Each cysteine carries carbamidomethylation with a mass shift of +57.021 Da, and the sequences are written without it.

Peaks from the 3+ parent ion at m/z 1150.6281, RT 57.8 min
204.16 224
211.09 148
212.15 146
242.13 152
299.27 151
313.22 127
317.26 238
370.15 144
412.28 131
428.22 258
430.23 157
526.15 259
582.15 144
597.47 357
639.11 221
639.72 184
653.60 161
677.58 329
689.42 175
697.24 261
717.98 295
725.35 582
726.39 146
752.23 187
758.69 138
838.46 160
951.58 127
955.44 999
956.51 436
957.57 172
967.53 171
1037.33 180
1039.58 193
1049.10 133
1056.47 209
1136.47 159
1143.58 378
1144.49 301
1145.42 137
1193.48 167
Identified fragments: y2 204.16; y3 317.26; b4 428.22; y4 430.23; b13++ 597.47; y13++ 677.58; b15++ 689.42; b16++ 717.98; b7 725.35; b18++ 838.46; y18++ 951.58; y9 955.44; y9 iso1 956.51; b11 1037.33; b22-H2O++ or y10-NH3 1039.58; y10 1056.47; b12 1136.47; y11 1143.58; b13 1193.48
Best match: SSPRPSIPAGSVGIAGLQTGVYPISTPGGWQLIGK at M+1
Match probability: 0.90
Modified residues: none
Theoretical neutral mass: 3447.8514 Da
Intensity explained: 61%
Protein: 5-oxoprolinase subunit B (pxpB, P60495)
Position in protein: 166-200
Organism: Bacillus subtilis
Precursor neutral mass: 3448.862 Da (M+1 peak)
Order not fixed by the main ion series: S1-R4, P5-I7, P8-S11, I14-A15, T19-Y22, P23-I24, P27-Q31, G34-K35

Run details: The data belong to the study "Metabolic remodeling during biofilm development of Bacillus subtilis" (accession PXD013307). Taxonomy: Bacillus subtilis subsp. subtilis NCIB 3610 = ATCC 6051 = DSM 10. Digest: trypsin. Which fragmentation method? HCD. Fragment m/z values are accurate only to about 0.5.